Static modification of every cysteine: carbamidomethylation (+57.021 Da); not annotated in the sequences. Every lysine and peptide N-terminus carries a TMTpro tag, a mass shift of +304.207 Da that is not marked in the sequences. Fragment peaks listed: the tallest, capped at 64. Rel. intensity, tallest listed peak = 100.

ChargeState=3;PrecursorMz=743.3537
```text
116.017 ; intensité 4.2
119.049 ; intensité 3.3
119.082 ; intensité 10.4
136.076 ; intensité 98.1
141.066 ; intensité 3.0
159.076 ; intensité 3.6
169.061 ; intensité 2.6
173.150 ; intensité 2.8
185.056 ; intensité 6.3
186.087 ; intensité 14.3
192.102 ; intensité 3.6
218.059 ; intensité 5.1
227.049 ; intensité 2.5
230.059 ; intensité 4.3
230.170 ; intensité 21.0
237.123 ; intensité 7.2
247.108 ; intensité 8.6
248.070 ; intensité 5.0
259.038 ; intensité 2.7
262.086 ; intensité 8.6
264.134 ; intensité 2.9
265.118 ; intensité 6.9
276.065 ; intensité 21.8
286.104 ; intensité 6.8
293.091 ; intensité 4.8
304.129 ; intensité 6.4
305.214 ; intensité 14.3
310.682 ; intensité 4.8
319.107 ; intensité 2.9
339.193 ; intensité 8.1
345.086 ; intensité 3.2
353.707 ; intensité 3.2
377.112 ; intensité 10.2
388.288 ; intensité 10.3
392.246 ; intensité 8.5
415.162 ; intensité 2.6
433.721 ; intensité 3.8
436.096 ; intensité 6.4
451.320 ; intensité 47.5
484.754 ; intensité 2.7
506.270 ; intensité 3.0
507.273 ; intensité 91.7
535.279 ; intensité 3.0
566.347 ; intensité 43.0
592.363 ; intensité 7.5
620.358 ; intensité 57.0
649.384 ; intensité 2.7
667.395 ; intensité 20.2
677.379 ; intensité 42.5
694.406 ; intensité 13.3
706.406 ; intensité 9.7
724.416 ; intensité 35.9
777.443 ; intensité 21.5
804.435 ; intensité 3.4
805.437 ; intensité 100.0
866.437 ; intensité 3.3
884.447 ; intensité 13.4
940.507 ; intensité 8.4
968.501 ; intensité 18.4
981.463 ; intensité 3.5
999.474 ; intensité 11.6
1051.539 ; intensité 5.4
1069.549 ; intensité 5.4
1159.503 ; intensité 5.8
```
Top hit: SDIGQYTCDCGTDK (very high)
Modifications: only the fixed ones
Elemental formula: C79[13C]14H148N20[15N]4O34S2
Intensity explained: 85%
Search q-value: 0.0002
Protein match: Titin (TTN, Q8WZ42)
Location: 13009-13022
Protein's organism: Homo sapiens
Observed mass: 2227.039 Da
Order taken from the database: none
Explained peaks: 136.08 (imm. Y), 141.07 (internal GT-H2O), 159.08 (internal GT), 186.09 (internal GQ), 218.06 (internal CG), 237.12 (internal YT-CO), 247.11 (internal YT-H2O), 248.07 (internal CD-CO), 262.09 (internal TC), 265.12 (internal YT), 276.07 (internal CD), 305.21 (cleaved tag), 319.11 (internal CGT), 353.71 (y4-H2O++), 377.11 (internal TCD), 392.25 (b1), 433.72 (y5-H2O++), 436.10 (internal CDC), 451.32 (y1), 507.27 (b2), 566.35 (y2), 592.36 (a3), 620.36 (b3), 649.38 (y3-H2O), 667.40 (y3), 677.38 (b4), 706.41 (y4-H2O), 724.42 (y4), 777.44 (a5), 805.44 (b5), 866.44 (y5-H2O), 884.45 (y5), 940.51 (a6), 968.50 (b6), 981.46 (y6-H2O), 999.47 (y6), 1051.54 (b7-H2O), 1069.55 (b7), 1159.50 (y7)

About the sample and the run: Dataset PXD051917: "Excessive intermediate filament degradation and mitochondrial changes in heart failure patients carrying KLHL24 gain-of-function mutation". The biological material was derived from Homo sapiens. The protein sample was treated with trypsin for digestion. Acquired on Orbitrap Exploris 480 with HCD.